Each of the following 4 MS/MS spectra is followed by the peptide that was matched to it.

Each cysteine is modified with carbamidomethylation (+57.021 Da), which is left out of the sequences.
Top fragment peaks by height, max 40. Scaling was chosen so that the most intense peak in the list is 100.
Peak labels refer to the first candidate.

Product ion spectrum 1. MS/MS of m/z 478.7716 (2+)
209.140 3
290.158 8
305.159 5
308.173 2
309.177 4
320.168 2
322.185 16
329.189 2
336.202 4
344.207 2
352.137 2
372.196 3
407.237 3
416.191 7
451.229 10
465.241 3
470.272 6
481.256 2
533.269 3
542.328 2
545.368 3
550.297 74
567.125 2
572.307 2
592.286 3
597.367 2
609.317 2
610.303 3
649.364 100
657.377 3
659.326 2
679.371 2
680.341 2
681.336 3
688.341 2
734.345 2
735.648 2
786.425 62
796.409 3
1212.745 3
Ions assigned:
mz,ion
322.19,y2
451.23,y3
550.30,y4
649.36,y5
786.43,y6
308.17,b3
407.24,b4
305.16,y2-17
533.27,y4-17
290.16,b3-18
309.18,b6-18(2+)
336.20,internal HVV
465.24,internal HVVE
Likeliest peptide: GLHVVEFR
Posterior probability: 99%
Runners-up: none close
Calculated mass: 955.5240 Da; Mass error: +4.9 ppm; Backbone bonds with an ion: 5 of 7

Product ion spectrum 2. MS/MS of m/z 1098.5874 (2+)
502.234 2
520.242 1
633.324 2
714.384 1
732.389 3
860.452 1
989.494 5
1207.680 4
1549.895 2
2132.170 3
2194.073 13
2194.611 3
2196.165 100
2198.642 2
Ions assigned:
mz,ion
1207.68,y11
520.24,b5
633.32,b6
732.39,b7
860.45,b8
989.49,b9
502.23,b5-18
714.38,b7-18
2196.17,parent
Likeliest peptide: ALSM(ox)TLVQEPPPVSTVVHFK
Posterior probability: 90%
Runners-up: none close
Calculated mass: 2195.1660 Da; Mass error: -2.6 ppm; Backbone bonds with an ion: 5 of 19

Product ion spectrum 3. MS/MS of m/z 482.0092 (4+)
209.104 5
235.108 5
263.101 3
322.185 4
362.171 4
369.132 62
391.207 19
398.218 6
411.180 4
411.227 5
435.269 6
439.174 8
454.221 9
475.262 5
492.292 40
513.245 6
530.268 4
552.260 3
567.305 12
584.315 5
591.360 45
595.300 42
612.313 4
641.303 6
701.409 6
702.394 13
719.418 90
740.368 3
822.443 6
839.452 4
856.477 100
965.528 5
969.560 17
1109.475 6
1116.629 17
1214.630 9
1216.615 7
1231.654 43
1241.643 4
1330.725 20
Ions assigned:
mz,ion
322.19,y2
435.27,y3
492.29,y4
591.36,y5
719.42,y6
856.48,y7
969.56,y8
1116.63,y9
1231.65,y10
411.23,y10(3+)
1330.73,y11
209.10,b2
369.13,b3
595.30,b5
475.26,y4-17
702.39,y6-17
839.45,y7-17
1214.63,y10-17
567.31,a5
235.11,internal DF-28
263.10,internal DF
362.17,internal VDF
398.22,internal FLH
411.18,internal HCL
513.25,internal DFLH
Likeliest peptide: AHCLLVDFLHQVGLFR
Posterior probability: 99%
Runners-up: none close
Calculated mass: 1924.0142 Da; Mass error: -3.4 ppm; Backbone bonds with an ion: 12 of 15

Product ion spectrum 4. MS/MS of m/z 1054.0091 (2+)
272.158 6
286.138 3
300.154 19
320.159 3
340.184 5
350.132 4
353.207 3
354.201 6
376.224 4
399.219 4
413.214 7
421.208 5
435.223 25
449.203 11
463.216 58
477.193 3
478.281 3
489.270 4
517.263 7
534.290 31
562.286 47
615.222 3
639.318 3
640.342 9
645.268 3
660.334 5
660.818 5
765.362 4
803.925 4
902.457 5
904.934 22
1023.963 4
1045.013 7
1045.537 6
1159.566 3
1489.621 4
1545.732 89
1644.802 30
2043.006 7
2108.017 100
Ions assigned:
mz,ion
413.21,y3
640.34,y5
1545.73,y13
1644.80,y14
300.15,b3
463.22,b4
562.29,b5
272.16,a3
435.22,a4
534.29,a5
1045.01,parent-18(2+)
340.18,internal PEL
376.22,internal IYV
Likeliest peptide: GEIYVPELGM(ox)SFQVQHEK
Posterior probability: 90%
Runners-up: none close
Calculated mass: 2106.0092 Da; Mass error: -2.6 ppm; Backbone bonds with an ion: 5 of 17

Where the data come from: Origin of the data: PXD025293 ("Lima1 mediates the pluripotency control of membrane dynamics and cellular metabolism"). Taxon: Mus musculus. The peptides result from digestion with trypsin. MS used: timsTOF Pro. These are deconvoluted peaks, so an ion of higher charge, the precursor included, can appear at its 1+ m/z.